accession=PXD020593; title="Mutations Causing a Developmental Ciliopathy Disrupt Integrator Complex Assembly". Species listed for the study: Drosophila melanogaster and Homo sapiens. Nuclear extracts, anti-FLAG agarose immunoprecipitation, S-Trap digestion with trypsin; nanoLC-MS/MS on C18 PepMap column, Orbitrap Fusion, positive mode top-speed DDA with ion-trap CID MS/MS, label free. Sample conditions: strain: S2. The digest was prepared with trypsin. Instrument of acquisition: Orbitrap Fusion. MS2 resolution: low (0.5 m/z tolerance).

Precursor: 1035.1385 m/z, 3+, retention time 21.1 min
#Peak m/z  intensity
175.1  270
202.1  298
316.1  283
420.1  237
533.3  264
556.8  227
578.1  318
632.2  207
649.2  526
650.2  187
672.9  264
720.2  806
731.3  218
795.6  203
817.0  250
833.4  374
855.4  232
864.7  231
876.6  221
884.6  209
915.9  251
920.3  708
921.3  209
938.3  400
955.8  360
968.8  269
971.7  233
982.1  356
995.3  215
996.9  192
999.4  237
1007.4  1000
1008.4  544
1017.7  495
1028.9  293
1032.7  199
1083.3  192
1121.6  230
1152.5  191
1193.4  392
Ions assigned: 1007.4 -> y11; 720.2 -> y8; 920.3 -> y10; 1008.4 -> y11 isotope; 649.2 -> y7; 1193.4 -> y13; 833.4 -> y9; 955.8 -> b17²⁺; 578.1 -> y6; 175.1 -> y1; 533.3 -> b4; 999.4 -> b18²⁺; 420.1 -> y4; 731.3 -> b6; 632.2 -> y7-NH3 or b11²⁺; 1083.3 -> b20-H2O²⁺; 650.2 -> y7 isotope
Peptide call: ESC[+57.0215]RPTSENSNVSNSNFSVSSLAASASSAR (0.90)
Modifications: carbamidomethylation on C3; Intensity explained: 53%; Protein match: G/T mismatch-specific thymine DNA glycosylase (Tdg, Q9V4D8); Observed mass: 3102.394 Da; Stretches of unproven order: E1-R4, P5-T6, S7-F17, S25-A26, S27-A29